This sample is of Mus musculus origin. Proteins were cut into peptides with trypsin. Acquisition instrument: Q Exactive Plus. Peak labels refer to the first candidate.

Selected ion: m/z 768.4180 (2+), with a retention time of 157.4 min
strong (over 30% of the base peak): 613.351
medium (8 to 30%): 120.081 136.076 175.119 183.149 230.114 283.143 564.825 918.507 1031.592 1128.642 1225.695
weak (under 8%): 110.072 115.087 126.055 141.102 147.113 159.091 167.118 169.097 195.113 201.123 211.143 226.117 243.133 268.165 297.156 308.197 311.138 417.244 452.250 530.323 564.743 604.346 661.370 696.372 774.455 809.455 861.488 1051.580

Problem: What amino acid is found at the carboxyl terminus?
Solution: Residue: arginine (R).

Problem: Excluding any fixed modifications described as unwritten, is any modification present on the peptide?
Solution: No, nothing to report.

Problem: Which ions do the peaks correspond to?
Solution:
mz,ion
175.12,y1
417.24,y3
661.37,y5
774.46,y6
861.49,y7
918.51,y8
1031.59,y9
1128.64,y10
564.83,y10^2
1225.70,y11
613.35,y11^2
311.14,b2
604.35,y11-H2O^2
283.14,a2
167.12,internal PP-CO
183.15,internal PL-CO
195.11,internal PP
201.12,internal SI
211.14,internal PL
243.13,internal LE
268.17,internal PLG
308.20,internal PPL
452.25,internal PPLGS
120.08,immonium F
136.08,immonium Y

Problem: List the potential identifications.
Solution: {"YFPPLGSIMILER": "firm, 99%"}

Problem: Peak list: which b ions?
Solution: b2.

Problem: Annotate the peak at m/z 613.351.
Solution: That's y11^2 at m/z 613.351, in other words the last 11 residues (PPLGSIMILER), charge 2+.